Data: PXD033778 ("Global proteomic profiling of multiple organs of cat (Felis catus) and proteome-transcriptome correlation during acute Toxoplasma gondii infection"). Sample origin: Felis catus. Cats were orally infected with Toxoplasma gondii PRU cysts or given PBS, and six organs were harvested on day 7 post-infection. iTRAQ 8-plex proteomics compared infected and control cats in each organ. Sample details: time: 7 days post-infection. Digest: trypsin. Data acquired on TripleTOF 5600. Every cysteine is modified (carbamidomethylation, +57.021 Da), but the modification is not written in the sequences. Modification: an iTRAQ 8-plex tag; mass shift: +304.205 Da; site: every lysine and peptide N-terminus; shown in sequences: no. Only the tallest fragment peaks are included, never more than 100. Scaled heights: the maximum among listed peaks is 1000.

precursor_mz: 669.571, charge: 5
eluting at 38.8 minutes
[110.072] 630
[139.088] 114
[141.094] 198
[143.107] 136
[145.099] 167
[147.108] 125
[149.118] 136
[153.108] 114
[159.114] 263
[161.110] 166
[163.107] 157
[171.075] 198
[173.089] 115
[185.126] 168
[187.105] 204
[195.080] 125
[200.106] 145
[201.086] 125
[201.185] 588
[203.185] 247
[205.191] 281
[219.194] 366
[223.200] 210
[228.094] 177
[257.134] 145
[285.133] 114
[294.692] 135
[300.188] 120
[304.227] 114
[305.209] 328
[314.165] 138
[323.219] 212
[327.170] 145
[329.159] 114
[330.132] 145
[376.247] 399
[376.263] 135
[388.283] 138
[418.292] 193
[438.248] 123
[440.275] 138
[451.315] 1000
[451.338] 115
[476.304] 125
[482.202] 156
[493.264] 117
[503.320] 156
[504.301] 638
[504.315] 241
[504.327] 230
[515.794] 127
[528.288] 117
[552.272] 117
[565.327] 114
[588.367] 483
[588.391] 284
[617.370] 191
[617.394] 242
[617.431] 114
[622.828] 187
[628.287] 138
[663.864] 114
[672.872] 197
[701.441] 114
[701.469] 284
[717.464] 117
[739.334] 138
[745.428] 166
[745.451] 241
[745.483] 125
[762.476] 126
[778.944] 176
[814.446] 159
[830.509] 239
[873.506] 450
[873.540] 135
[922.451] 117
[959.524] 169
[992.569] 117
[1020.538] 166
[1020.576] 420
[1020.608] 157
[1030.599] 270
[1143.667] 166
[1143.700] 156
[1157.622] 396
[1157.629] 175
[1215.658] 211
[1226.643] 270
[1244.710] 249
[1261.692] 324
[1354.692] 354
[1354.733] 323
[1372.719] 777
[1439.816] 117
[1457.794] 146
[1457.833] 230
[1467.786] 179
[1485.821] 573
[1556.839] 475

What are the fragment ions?
- y1 +K, 451.315
- y2 +H, 588.367
- y2(2+), 294.692
- y3 +L, 701.469
- y4 +E, 830.509
- y6 +AE, 1030.599
- y6(2+), 515.794
- y7 +L, 1143.667
- b1 +A, 376.247
- b2 +Q, 504.315
- b3 +I, 617.394
- b4 +Q, 745.451
- b5 +Q, 873.506
- b6 +F, 1020.576
- b7 +H, 1157.629
- b8(2+) +S, 622.828
- b9 +Q, 1372.719
- b10 +I, 1485.821
- b11 +A, 1556.839
- b12(2+) +A, 814.446
- b8-H2O, 1226.643
- b9-H2O, 1354.733
- b10-H2O, 1467.786
- a2, 476.304
- internal AEE, 330.132
- immonium H, 110.072

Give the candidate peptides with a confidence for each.
AQIQQFHSQIAAQTSASVLAEELHK
Posterior probability: 99%

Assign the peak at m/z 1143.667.
The m/z 1143.667 peak is y7, meaning the last 7 residues (LAEELHK), charge 1+.

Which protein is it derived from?
Ribosome receptor lysine/proline rich domain-containing protein (KTN1, A0ABI7YP03), residues 583 to 607.